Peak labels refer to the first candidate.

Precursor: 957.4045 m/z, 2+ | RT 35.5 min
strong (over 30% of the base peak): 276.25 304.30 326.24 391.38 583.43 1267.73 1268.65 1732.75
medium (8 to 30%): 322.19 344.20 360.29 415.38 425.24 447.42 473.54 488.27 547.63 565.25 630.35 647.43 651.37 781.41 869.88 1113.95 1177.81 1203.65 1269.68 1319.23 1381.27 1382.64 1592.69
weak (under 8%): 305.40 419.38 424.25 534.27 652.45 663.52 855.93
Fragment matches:
  1267.73 y11
  304.30 b3-H2O
  276.25 y2
  391.38 y3
  322.19 b3
  1592.69 y14
  647.43 b6
  651.37 y5
  630.35 b6-NH3
  652.45 y5 iso1
  534.27 b5
  419.38 b4
Candidate: SSM[+15.9949]PDLPGAM[+15.9949]DEPYDTR (very high, 99%)
Chemical formula: C78H120N20O32S2 | Mass error: +6.6 ppm | Protein match: Kynurenine--oxoglutarate transaminase 1 (Kyat1, Q8BTY1) | Position in protein: 349-365 | Protein's organism: Mus musculus | Neutral mass: 1912.794 Da

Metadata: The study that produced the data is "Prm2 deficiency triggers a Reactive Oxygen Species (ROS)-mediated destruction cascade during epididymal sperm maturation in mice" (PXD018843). Species: Mus musculus. The proteins were cleaved with trypsin. Acquisition details: instrument LTQ Orbitrap Elite, fragmentation CID. Fragments were measured at unit resolution, so match them within 0.5 m/z.